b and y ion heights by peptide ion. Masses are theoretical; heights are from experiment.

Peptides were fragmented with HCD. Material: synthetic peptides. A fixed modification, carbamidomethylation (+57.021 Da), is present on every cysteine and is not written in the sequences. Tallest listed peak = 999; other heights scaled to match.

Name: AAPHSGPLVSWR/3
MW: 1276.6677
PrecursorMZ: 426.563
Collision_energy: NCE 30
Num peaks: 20
143.081 160 b2
175.119 170 y1
224.619 40 y3 2+
309.653 60 b7 2+
361.198 130 y2
377.193 30 b4
379.221 20 y6 2+
448.230 999 y3
464.225 30 b5
519.778 150 y9 2+
521.247 190 b6
547.299 609 y4
568.304 120 y10 2+
618.299 30 b7
660.383 140 y5
731.383 300 b8
757.436 50 y6
814.457 90 y7
901.489 340 y8
1038.548 20 y9

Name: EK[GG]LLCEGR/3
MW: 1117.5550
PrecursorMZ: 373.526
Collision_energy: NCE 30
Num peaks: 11
175.119 210 y1
232.140 410 y2
261.110 70 y4 2+
361.183 480 y3
372.188 120 b2
374.195 20 y6 2+
485.272 170 b3
521.214 999 y4
598.356 30 b4
634.298 180 y5
747.382 100 y6

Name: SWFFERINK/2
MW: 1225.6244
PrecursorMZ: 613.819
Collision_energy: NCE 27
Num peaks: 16
147.113 71 y1
261.156 92 y2
274.119 785 b2
374.240 20 y3
403.730 10 y6 2+
421.187 133 b3
477.264 377 y7 2+
530.341 92 y4
568.255 10 b4
570.303 133 y8 2+
659.383 153 y5
806.452 479 y6
853.399 51 b6
953.520 999 y7
966.483 82 b7
1080.526 102 b8

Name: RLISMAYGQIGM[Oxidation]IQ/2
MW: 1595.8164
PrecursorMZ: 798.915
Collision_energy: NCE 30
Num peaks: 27
147.076 709 y1
260.160 999 y2
270.192 50 b2
383.277 210 b3
407.196 110 y3
418.228 60 b7 2+
446.739 90 b8 2+
464.217 180 y4
470.309 70 b4
510.768 180 b9 2+
567.310 160 b10 2+
577.301 160 y5
595.821 330 b11 2+
601.349 190 b5
669.339 80 b12 2+
672.386 400 b6
705.360 20 y6
762.381 70 y7
835.449 450 b7
892.471 150 b8
925.445 30 y8
996.482 20 y9
1020.530 699 b9
1133.614 500 b10
1190.635 300 b11
1337.670 420 b12
1450.755 110 b13

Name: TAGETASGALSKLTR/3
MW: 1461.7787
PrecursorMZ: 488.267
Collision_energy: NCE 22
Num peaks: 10
173.092 150 b2
230.114 20 b3
359.156 20 b4
423.264 10 y8 2+
466.780 30 y9 2+
502.298 70 y10 2+
552.822 180 y11 2+
617.344 50 y12 2+
645.854 999 y13 2+
681.373 90 y14 2+

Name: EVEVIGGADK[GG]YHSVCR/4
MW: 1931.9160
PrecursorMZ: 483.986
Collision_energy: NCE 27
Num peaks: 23
175.119 20 y1
229.118 90 b2
329.658 20 y5 2+
335.150 10 y2
358.161 60 b3
411.190 20 y6 2+
417.196 60 y9 3+
434.218 20 y3
436.203 70 y10 3+
455.211 210 y11 3+
457.229 30 b4
492.905 170 y12 3+
521.250 80 y4
525.928 10 y13 3+
532.259 60 y7 2+
589.772 160 y8 2+
625.291 120 y9 2+
653.802 230 y10 2+
658.309 70 y5
682.312 999 y11 2+
738.854 220 y12 2+
788.388 10 y13 2+
821.372 40 y6

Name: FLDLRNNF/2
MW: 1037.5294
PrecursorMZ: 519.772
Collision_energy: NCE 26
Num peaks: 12
166.086 40 y1
261.160 200 b2
376.187 70 b3
437.233 20 b7 2+
446.238 20 y7 2+
550.273 60 y4
645.372 20 b5
663.357 180 y5
759.415 20 b6
778.384 999 y6
873.458 50 b7
891.468 150 y7

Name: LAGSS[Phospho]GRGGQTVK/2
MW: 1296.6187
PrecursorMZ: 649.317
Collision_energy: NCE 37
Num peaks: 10
147.113 999 y1
185.128 659 b2
242.150 180 b3
246.181 370 y2
347.229 150 y3
401.730 70 y8 2+
589.330 140 y6
592.775 80 y12 2+
802.453 180 y8
951.404 100 b10

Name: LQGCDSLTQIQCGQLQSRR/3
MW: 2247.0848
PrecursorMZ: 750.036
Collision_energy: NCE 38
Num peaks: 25
175.119 280 y1
242.150 350 b2
299.171 90 b3
418.252 20 y3
422.741 40 y7 2+
502.756 60 y8 2+
546.311 20 y4
566.786 110 y9 2+
623.328 160 y10 2+
659.395 20 y5
687.357 140 y11 2+
737.881 410 y12 2+
794.423 190 y13 2+
837.939 839 y14 2+
844.475 30 y7
875.393 20 b8
895.452 280 y15 2+
975.468 160 y16 2+
1003.451 20 b9
1003.978 999 y17 2+
1037.494 20 b18 2+
1068.008 40 y18 2+
1116.535 110 b10
1132.564 30 y9
1245.648 30 y10

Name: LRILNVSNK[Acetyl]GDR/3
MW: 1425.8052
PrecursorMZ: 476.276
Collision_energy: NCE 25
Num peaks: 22
175.119 80 y1
259.140 70 y4 2+
270.192 20 b2
290.146 20 y2
305.705 150 b5 2+
316.162 110 y5 2+
347.167 480 y3
355.240 120 b6 2+
359.678 220 y6 2+
383.277 40 b3
398.756 100 b7 2+
409.212 40 y7 2+
496.361 160 b4
517.273 280 y4
540.830 160 b9 2+
610.404 999 b5
631.316 819 y5
709.472 490 b6
718.348 769 y6
796.504 100 b7
817.416 50 y7
910.547 50 b8

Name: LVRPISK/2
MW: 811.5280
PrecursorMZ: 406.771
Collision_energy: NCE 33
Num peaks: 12
147.113 999 y1
213.160 140 b2
233.660 40 b4 2+
234.145 569 y2
347.229 30 y3
369.261 599 b3
444.282 180 y4
466.314 200 b4
579.398 709 b5
600.383 619 y5
666.430 500 b6
699.451 659 y6

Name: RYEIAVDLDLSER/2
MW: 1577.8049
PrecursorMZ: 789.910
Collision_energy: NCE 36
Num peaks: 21
175.119 470 y1
304.162 40 y2
320.172 40 b2
391.194 60 y3
449.214 160 b3
504.278 999 y4
562.298 70 b4
619.305 30 y5
633.336 90 b5
732.389 639 y6
847.431 789 b7
946.484 70 y8
960.515 70 b8
1017.521 160 y9
1075.542 779 b9
1130.605 140 y10
1188.626 70 b10
1259.648 120 y11
1275.658 40 b11
1404.701 80 b12
1422.711 160 y12

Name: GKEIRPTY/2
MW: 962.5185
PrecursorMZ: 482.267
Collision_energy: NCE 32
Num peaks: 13
182.081 120 y1
186.124 240 b2
283.129 30 y2
315.166 120 b3
380.182 100 y3
391.730 30 b7 2+
428.250 20 b4
453.756 50 y7 2+
536.283 140 y4
584.352 50 b5
649.367 460 y5
778.409 999 y6
782.452 10 b7

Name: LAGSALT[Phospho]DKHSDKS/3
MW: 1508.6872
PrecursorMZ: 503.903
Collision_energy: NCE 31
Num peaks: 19
106.050 50 y1
185.128 999 b2
234.145 360 y2
242.150 130 b3
287.135 170 y5 2+
329.182 120 b4
349.172 130 y3
351.182 60 y6 2+
400.219 120 b5
408.696 40 y7 2+
436.204 310 y4
573.263 500 y5
591.264 140 y10 2+
663.290 829 y12 2+
698.809 579 y13 2+
701.358 290 y6
816.385 270 y7
997.399 50 y8
1181.520 40 y10